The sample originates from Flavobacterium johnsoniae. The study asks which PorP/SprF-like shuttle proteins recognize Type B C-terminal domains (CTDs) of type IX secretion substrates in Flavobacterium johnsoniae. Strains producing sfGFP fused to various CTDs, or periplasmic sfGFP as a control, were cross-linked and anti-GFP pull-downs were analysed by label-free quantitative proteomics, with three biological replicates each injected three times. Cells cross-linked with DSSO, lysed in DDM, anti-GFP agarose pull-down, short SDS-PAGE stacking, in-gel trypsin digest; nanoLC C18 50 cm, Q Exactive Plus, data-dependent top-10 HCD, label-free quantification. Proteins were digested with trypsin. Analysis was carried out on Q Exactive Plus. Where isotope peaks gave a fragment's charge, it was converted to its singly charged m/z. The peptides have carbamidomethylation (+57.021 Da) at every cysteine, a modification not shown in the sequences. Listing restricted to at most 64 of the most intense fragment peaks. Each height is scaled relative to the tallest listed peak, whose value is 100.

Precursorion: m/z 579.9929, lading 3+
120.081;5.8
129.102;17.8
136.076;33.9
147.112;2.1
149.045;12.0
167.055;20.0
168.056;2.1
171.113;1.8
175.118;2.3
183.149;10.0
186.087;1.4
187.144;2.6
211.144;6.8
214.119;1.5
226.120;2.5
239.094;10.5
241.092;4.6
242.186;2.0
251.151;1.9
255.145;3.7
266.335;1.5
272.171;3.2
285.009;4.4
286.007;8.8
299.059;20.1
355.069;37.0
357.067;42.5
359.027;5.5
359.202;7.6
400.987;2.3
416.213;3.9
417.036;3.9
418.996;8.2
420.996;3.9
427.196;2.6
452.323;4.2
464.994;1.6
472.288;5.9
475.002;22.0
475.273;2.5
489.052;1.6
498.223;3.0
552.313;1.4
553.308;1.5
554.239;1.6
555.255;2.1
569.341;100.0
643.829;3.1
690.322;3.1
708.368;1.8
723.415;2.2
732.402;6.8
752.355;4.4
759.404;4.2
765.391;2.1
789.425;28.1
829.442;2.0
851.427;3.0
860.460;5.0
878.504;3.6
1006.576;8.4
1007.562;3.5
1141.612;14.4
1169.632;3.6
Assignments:
* 175.118 = y1
* 272.171 = y2
* 359.202 = y3
* 472.288 = y4
* 569.341 = y5
* 732.402 = y6
* 789.425 = y7
* 860.460 = y8
* 643.829 = y13++
* 242.186 = b2
* 452.323 = b4
* 878.504 = b9
* 475.273 = b10++
* 1006.576 = b11
* 1169.632 = b12
* 255.145 = y2-NH3
* 552.313 = y5-NH3
* 183.149 = internal-IP-CO
* 186.087 = internal-NA
* 211.144 = internal-IP
* 226.120 = internal-PAG
* 427.196 = internal-PAGSN
* 136.076 = Y immonium
Proposed peptide: KIPIPAGSNAGYPLSPR
Chance of being right: 0.99
Could also be: none
Modified residues: none | Molecular formula: C79H128N22O22 | Calculated mass: 1736.9574 Da | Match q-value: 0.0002 | Protein match: prolyl oligopeptidase (SAMN05444388_102614, A0A1M5JMP6) | Species: Flavobacterium johnsoniae